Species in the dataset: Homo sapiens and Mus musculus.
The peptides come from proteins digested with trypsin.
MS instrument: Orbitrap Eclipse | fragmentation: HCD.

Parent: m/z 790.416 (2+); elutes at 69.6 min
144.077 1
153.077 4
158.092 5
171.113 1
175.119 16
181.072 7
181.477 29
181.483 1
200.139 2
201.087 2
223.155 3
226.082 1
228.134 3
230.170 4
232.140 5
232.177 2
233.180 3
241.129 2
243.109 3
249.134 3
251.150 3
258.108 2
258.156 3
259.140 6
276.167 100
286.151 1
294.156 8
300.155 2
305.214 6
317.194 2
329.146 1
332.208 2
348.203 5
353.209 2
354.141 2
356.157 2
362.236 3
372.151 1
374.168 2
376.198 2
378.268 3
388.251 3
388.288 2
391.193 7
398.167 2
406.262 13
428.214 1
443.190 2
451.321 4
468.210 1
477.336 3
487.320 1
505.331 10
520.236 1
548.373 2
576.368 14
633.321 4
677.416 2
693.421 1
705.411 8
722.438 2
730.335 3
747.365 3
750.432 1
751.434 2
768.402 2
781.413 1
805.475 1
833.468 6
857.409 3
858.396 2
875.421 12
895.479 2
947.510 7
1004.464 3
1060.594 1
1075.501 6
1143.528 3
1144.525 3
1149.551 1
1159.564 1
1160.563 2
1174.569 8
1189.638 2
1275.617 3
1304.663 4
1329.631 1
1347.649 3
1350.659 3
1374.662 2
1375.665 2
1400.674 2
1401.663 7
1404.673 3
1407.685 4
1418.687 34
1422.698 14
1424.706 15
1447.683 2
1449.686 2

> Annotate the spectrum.
175.119 y1 +R, 276.167 y2 +T, 391.193 y3 +D, 520.236 y4 +E, 633.321 y5 +L, 747.365 y6 +N, 875.421 y7 +Q, 1004.464 y8 +E, 1075.501 y9 +A, 1174.569 y10 +V, 406.262 b1 +[TMTpro]-T, 505.331 b2 +V, 576.368 b3 +A, 705.411 b4 +E, 833.468 b5 +Q, 947.510 b6 +N, 1060.594 b7 +L, 1189.638 b8 +E, 1304.663 b9 +D, 158.092 y1-NH3, 258.156 y2-H2O, 259.140 y2-NH3, 374.168 y3-NH3, 730.335 y6-NH3, 857.409 y7-H2O, 858.396 y7-NH3, 487.320 b2-H2O, 378.268 a1, 477.336 a2, 548.373 a3, 677.416 a4, 805.475 a5, 781.413 p-H2O 2+, 171.113 internal VA, 200.139 internal NL-CO, 201.087 internal AE, 228.134 internal NL, 243.109 internal QN, 258.108 internal EQ, 300.155 internal VAE, 329.146 internal AEQ, 354.141 internal EQN-H2O, 372.151 internal EQN, 428.214 internal VAEQ, 443.190 internal AEQN, 305.214 intact tag

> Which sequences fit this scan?
[TMTpro]-TVAEQNLEDTR
Confidence: very strong